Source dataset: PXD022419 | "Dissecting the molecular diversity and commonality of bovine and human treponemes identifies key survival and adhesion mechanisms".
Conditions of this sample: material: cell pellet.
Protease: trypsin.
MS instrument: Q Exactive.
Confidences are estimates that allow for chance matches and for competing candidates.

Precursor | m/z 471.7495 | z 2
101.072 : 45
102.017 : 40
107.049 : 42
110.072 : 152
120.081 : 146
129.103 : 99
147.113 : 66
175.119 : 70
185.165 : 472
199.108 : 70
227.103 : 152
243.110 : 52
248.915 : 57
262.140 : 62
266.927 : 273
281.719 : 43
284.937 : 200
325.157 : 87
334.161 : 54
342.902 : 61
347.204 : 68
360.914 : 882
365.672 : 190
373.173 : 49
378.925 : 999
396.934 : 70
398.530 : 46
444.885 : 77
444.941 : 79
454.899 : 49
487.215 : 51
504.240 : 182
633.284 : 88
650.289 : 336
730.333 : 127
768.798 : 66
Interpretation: VIPENQDK - 99%
Modifications: none | Calculated mass: 941.4818 Da | Explained intensity: 26% | Cleavages seen: 5 of 7 | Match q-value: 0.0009 | From protein: Beta sliding clamp (dnaN, A0A0B7GV75) | Neutral mass: 941.484 Da
Identified fragments:
- 147.113: y1
- 262.140: y2
- 504.240: y4
- 633.284: y5
- 730.333: y6
- 365.672: y6++
- 129.103: y1-H2O
- 373.173: y3-NH3
- 487.215: y4-NH3
- 185.165: a2
- 101.072: immonium Q